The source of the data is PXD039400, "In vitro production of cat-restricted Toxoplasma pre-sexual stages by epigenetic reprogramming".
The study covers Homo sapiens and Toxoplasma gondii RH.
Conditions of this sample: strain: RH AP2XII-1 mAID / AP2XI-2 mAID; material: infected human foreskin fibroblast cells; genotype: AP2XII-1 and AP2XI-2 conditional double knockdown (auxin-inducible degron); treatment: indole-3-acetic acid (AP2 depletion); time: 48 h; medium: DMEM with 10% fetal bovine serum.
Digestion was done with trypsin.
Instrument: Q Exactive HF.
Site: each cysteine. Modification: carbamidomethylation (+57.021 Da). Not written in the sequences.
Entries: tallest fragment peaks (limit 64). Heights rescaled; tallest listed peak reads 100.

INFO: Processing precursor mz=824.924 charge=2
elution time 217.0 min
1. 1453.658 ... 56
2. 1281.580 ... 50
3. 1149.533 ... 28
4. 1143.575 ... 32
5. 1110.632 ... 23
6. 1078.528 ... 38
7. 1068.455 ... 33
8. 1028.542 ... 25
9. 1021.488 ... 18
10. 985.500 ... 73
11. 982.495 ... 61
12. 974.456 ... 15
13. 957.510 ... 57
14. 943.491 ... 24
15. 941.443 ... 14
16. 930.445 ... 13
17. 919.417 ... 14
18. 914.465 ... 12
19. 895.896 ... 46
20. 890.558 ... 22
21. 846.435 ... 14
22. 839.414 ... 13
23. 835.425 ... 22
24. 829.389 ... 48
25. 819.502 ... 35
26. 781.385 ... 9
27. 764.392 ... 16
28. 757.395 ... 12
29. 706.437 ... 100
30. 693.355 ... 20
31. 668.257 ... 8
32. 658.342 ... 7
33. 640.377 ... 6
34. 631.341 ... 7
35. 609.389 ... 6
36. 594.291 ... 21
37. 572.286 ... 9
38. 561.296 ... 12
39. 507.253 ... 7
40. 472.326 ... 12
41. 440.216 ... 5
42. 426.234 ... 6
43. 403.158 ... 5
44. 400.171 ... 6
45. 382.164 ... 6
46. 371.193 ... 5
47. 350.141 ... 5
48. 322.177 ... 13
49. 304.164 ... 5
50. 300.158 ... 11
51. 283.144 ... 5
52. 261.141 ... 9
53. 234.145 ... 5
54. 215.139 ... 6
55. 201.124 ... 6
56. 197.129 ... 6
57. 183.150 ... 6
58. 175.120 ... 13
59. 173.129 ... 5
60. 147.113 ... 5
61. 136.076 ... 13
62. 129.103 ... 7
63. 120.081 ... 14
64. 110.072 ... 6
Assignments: y1 +K (147.113); y2 +S (234.145); y4 +CI (507.253); y5 +S (594.291); y8 +HIL (957.510); y9 +A (1028.542); b3 +DAL (300.158); b4 +A (371.193); b8 (829.389); y1-H2O (129.103); b5-H2O (440.216); H immonium (110.072); Y immonium (136.076)
Possible identities:
  DALASYAHILSCISK 99%
Modified residues: only the fixed ones
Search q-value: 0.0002